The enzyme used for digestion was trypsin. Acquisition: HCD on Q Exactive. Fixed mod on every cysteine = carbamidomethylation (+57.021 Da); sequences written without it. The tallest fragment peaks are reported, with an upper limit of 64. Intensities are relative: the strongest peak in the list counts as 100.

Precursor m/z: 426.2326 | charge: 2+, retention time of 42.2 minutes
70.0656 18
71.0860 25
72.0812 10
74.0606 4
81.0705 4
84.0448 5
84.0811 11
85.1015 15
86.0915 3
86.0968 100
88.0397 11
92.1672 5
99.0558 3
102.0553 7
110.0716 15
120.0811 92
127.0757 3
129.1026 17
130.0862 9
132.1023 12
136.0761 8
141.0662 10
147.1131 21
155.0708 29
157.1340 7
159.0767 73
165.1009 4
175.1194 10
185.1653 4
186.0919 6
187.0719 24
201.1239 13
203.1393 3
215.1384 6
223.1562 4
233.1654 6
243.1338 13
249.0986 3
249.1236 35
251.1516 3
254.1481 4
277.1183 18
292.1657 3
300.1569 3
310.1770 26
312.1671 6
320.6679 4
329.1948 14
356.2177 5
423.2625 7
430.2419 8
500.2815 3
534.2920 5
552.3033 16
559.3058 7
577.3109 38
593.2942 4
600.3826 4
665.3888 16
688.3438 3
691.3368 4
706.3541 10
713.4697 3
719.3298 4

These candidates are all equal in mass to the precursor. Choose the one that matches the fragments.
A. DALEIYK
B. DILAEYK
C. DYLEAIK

Option A.

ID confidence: 99%
Annotated peaks: Imm-L/I (86.0968); a2 (159.0767); y2 (310.1770); b2 (187.0719); y1 (147.1131); y1-H2O (129.1026); y4 (552.3033); y5 (665.3888); Imm-K-NH3 (84.0811); a1 (88.0397); y1-NH3 (130.0862); Imm-Y (136.0761); y3 (423.2625); Imm-E (102.0553); y4-H2O (534.2920); int LEI (356.2177); Imm-E-H2O (84.0448); b3 (300.1569); y2-H2O (292.1657)
Looks chimeric with: FEFTPGR [z=2] - y1 (175.1194); b2 (277.1183); y3 (329.1948); y4 (430.2419); y5 (577.3109); y6 (706.3541)